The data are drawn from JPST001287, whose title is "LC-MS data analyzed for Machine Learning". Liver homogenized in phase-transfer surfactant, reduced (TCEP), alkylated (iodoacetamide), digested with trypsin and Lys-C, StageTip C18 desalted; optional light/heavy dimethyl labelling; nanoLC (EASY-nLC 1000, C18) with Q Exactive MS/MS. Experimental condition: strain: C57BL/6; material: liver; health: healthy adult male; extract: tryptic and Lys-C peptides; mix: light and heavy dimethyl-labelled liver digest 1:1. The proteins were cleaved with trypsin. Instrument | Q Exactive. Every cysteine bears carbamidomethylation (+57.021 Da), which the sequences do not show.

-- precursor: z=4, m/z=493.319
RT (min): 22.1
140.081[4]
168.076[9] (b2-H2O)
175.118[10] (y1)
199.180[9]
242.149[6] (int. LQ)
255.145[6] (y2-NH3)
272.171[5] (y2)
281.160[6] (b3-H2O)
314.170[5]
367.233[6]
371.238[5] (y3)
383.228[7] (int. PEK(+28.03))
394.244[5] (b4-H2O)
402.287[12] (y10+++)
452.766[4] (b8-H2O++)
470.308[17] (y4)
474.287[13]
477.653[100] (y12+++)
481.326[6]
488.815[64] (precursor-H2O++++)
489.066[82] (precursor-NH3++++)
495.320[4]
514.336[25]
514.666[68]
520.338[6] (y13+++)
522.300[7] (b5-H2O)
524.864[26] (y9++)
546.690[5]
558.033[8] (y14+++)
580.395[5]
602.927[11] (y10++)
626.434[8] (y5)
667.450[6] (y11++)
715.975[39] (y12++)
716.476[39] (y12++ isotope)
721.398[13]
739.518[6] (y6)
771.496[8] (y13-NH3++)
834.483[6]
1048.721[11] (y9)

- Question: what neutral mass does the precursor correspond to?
  A neutral mass of 1969.247 Da follows from (m/z − 1.00728) × 4.

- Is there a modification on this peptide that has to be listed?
  Yes, as follows: dimethylation on K8 and dimethylation on K13.

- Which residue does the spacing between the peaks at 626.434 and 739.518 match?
  Taking the difference yields 113.084, in agreement with leucine or isoleucine (L/I), residue mass 113.084.

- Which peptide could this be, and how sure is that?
  QGLLQPEK(+28.03)PIVLK(+28.03)VVPR
Reliability: probable, 90%